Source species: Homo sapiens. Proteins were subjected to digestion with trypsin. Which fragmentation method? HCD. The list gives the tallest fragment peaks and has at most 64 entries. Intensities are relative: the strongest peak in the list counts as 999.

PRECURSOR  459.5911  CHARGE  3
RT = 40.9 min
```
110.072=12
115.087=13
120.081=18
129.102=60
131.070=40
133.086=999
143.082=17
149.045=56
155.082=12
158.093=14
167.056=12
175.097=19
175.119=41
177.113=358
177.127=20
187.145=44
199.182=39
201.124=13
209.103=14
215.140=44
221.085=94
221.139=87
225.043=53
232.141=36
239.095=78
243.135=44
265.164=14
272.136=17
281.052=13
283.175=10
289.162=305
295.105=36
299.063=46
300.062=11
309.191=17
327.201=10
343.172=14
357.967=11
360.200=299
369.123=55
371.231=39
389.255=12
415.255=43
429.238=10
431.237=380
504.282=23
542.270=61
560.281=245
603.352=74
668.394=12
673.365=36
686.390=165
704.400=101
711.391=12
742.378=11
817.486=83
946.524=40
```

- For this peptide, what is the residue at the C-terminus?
  R, arginine.

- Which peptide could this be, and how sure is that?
  KFLDVTLEAAGGR, 99%

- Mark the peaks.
  internal AA-CO 115.087; imm(F) 120.081; internal AA 143.082; y1-NH3 158.093; y1 175.119; internal TL-CO 187.145; internal VT 201.124; internal TL 215.140; y2 232.141; internal LE 243.135; y3-NH3 272.136; y3 289.162; y4-NH3 343.172; y4 360.200; b3 389.255; internal LDVT 429.238; y5 431.237; b4 504.282; y6-H2O 542.270; y6 560.281; b5 603.352; y7 673.365; b6-H2O 686.390; b6 704.400; b7 817.486; b8 946.524